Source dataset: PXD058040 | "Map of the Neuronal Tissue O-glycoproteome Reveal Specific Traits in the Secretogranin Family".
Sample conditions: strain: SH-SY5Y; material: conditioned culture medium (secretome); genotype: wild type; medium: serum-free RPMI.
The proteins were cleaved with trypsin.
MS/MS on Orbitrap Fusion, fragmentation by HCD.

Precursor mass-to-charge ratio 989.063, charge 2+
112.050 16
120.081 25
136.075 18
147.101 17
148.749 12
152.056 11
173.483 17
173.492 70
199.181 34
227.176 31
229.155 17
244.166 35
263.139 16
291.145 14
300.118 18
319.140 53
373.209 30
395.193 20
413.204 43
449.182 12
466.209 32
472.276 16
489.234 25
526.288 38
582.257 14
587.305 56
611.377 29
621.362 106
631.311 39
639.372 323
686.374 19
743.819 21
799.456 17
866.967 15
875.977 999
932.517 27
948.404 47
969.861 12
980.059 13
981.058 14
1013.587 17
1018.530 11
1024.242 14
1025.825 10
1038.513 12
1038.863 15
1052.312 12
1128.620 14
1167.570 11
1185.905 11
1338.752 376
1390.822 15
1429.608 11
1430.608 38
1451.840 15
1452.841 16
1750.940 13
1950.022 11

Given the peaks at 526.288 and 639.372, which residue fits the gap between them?
Spacing 113.084 -> leucine or isoleucine (L/I), residue mass 113.084.

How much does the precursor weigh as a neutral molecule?
Subtract 1.00728 from the m/z and multiply the result by 2: 1976.111 Da.

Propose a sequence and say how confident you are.
1) ILPDSLPLDTLLVDVEPK [0.99]

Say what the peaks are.
199.181 → a2
227.176 → b2
244.166 → y2
300.118 → PDS internal
373.209 → y3
413.204 → LPDS internal
472.276 → y4
526.288 → b5
587.305 → y5
611.377 → a6
639.372 → b6
686.374 → y6
799.456 → y7
866.967 → y16-H2O 2+
875.977 → y16 2+
932.517 → y17 2+
980.059 → precursor-H2O 2+
1013.587 → y9
1128.620 → y10
1338.752 → y12
1390.822 → b13
1451.840 → y13
1452.841 → y13 isotope
1750.940 → y16

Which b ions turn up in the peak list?
b2, b5, b6 and b13.